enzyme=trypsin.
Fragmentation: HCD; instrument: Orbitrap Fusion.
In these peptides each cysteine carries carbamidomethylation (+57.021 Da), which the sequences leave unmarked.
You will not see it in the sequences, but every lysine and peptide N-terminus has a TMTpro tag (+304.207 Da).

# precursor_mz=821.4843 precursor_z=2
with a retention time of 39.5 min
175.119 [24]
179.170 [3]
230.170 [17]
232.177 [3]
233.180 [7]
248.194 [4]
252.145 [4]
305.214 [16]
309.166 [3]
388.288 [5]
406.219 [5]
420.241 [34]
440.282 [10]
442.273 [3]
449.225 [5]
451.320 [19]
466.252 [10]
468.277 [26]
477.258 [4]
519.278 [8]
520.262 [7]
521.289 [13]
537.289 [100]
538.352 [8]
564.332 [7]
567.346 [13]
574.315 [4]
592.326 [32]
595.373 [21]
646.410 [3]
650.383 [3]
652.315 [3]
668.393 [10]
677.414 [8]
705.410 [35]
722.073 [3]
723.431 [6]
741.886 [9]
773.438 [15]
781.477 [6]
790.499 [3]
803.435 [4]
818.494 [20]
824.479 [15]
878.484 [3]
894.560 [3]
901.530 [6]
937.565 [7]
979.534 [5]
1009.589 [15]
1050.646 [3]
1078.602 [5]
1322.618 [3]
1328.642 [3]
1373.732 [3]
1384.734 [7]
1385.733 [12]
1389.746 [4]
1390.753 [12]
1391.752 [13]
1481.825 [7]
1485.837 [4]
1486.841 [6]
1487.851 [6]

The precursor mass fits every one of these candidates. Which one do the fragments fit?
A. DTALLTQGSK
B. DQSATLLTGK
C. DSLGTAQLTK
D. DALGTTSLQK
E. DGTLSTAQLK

A. Ion matches (b and y): 12 for A, 2 for B, 2 for C, 2 for D and 3 for E.

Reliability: very high, 99%
Fragment ions: 305.214 is whole tag; 420.241 is b1; 451.320 is y1; 521.289 is b2; 538.352 is y2; 564.332 is a3; 574.315 is b3-H2O; 592.326 is b3; 595.373 is y3; 677.414 is a4; 705.410 is b4; 723.431 is y4; 790.499 is a5; 818.494 is b5; 824.479 is y5; 901.530 is b6-H2O; 937.565 is y6; 1050.646 is y7